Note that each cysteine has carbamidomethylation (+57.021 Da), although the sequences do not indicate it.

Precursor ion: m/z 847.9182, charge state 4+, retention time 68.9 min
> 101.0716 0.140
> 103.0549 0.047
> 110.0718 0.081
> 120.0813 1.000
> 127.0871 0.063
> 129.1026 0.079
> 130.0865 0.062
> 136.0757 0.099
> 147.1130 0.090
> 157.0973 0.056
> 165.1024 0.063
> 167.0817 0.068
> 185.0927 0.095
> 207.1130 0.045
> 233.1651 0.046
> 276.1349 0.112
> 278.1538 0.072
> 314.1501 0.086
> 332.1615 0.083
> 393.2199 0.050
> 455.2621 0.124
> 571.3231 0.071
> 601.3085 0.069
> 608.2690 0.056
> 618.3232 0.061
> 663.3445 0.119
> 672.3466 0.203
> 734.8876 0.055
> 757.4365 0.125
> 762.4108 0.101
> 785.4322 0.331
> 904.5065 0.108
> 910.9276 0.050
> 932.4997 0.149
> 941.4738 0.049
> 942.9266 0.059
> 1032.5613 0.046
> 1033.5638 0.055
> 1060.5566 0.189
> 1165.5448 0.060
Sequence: FRAPEALFQPSFLGM(+15.99)ESSGIHETTFNSIMK
ID confidence: 90%
Alternatives: none close
Calculated mass: 3387.6268 Da
Bond coverage: 9 of 29
Order not fixed by the main ion series: F1-E5, P10-L13, G14-E22, T23-I28
Ions assigned:
> 101.0716 0.140 immonium Q
> 103.0549 0.047 n/a
> 110.0718 0.081 immonium H
> 120.0813 1.000 immonium F
> 127.0871 0.063 n/a
> 129.1026 0.079 y1-H2O
> 130.0865 0.062 y1-NH3
> 136.0757 0.099 n/a
> 147.1130 0.090 y1
> 157.0973 0.056 int(PS-CO)
> 165.1024 0.063 n/a
> 167.0817 0.068 int(PS-H2O)
> 185.0927 0.095 int(PS)
> 207.1130 0.045 n/a
> 233.1651 0.046 n/a
> 276.1349 0.112 int(FQ)
> 278.1538 0.072 y2
> 314.1501 0.086 int(PSF-H2O)
> 332.1615 0.083 int(PSF)
> 393.2199 0.050 b7++
> 455.2621 0.124 n/a
> 571.3231 0.071 n/a
> 601.3085 0.069 b5
> 608.2690 0.056 n/a
> 618.3232 0.061 n/a
> 663.3445 0.119 n/a
> 672.3466 0.203 b6
> 734.8876 0.055 n/a
> 757.4365 0.125 a7
> 762.4108 0.101 n/a
> 785.4322 0.331 b7
> 904.5065 0.108 a8
> 910.9276 0.050 y17-CH4SO++
> 932.4997 0.149 b8
> 941.4738 0.049 y8
> 942.9266 0.059 y17++
> 1032.5613 0.046 a9
> 1033.5638 0.055 a9 M+1
> 1060.5566 0.189 b9
> 1165.5448 0.060 n/a

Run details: The sample was sourced from Equus caballus. Experimental condition: material: synovial fluid; extract: ProteoMiner depleted. Digestion of the proteins employed trypsin. The peptides were measured on Q Exactive.